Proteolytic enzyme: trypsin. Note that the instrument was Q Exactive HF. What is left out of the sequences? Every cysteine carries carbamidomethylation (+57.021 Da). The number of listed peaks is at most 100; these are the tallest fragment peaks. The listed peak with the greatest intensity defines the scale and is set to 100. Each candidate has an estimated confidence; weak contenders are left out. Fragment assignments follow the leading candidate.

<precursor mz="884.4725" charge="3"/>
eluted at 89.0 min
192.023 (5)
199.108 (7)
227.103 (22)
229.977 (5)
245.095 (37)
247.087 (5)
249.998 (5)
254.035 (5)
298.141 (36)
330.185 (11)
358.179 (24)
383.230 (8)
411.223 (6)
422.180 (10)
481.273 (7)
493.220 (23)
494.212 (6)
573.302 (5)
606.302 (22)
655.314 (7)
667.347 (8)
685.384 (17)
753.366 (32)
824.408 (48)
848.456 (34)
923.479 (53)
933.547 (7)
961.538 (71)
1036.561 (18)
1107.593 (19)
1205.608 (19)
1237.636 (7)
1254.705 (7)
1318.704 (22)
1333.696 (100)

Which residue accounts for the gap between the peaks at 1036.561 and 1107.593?
Difference 71.032, in line with alanine (A) (residue mass 71.037).

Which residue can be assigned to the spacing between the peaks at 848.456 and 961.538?
The distance between the peaks is 113.082, which fits the residue mass of leucine or isoleucine (L/I), 113.084.

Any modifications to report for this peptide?
Yes, it bears oxidation on M11.

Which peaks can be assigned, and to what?
y12 at 1333.696 | b9 at 961.538 | y8 at 923.479 | y7 at 824.408 | PM(+15.99) internal at 245.095 | PEA internal at 298.141 | b8 at 848.456 | y6 at 753.366 | LPM(+15.99) internal at 358.179 | y4 at 493.220 | b12 at 1318.704 | y5 at 606.302 | PE internal at 227.103 | y10 at 1107.593 | b11 at 1205.608 | y9 at 1036.561 | b7 at 685.384 | y3 at 422.180 | y12(2+) at 667.347 | PE-28 internal at 199.108 | b12-64 at 1254.705 | b9(2+) at 481.273 | PM(+15.99)IPEA internal at 655.314 | IPEA internal at 411.223

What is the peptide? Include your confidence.
KGDTVAIYLPM(+15.99)IPEAIVAFLACSR
Chance of being right: 99%
Competing matches: none close